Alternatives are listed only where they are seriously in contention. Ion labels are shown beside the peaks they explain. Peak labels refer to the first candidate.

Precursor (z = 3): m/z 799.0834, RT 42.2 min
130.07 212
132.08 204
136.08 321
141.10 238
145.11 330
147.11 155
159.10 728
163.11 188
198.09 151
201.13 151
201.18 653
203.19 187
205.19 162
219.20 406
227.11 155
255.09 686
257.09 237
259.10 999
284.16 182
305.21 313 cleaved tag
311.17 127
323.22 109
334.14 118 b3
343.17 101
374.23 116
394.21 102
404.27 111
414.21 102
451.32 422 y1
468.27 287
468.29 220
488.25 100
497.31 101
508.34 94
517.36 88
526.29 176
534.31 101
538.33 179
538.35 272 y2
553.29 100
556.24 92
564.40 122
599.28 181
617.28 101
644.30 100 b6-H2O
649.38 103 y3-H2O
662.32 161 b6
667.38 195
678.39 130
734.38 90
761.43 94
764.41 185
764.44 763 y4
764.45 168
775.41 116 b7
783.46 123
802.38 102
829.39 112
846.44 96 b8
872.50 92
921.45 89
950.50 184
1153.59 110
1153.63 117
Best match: FGENTIIANIDTGVWPESK(itraq8) (prob. 90%)
Molecular formula: C101[13C]7H167N26[15N]O34
Calculated mass: 2394.2374 Da
Mass error: -3.8 ppm
Explained intensity: 19%
Cleavages seen: 7 of 18
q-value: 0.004
Measured neutral mass: 2394.228 Da

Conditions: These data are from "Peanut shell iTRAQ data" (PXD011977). This one is from Arachis hypogaea. Conditions of this sample: run type: fraction series; material: shell; extract: high-pH reversed-phase peptide fraction; itraq channels: mixed treatment conditions. Protease for the digest: trypsin. The mass spectrometer used for acquisition was TripleTOF 5600.